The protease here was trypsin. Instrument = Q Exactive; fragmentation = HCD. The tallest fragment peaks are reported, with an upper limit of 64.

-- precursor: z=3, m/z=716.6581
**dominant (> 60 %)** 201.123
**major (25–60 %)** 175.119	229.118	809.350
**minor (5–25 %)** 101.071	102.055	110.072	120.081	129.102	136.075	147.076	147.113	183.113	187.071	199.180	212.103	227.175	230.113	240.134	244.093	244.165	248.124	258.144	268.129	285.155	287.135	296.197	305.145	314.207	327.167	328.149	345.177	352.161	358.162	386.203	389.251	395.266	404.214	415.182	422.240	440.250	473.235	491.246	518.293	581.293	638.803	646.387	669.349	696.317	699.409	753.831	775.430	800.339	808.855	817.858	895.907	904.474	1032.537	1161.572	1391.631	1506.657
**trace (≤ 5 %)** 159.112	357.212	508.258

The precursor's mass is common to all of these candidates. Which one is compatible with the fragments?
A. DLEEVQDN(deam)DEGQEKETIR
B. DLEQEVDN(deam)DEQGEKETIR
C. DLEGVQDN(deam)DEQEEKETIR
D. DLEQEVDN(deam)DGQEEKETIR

Answer: C

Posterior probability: 99%
What each peak is: a2 at 201.123; b2 at 229.118; y13-NH3^2 at 809.350; y1 at 175.119; y11^2 at 696.317; Imm-Q at 101.071; y10^2 at 638.803; y12^2 at 753.831; y13-H2O^2 at 808.855; y4 at 518.293; b4 at 415.182; y7 at 904.474; y3 at 389.251; internal-EG at 187.071; y5 at 646.387; internal-EK-H2O at 240.134; y6 at 775.430; y15^2 at 895.907; Imm-E at 102.055; internal-QD at 244.093; y9 at 1161.572; y11 at 1391.631; y13^2 at 817.858; y9^2 at 581.293; b3 at 358.162; y12 at 1506.657; internal-GVQ at 285.155; y8 at 1032.537; internal-EK at 258.144; y8-NH3^2 at 508.258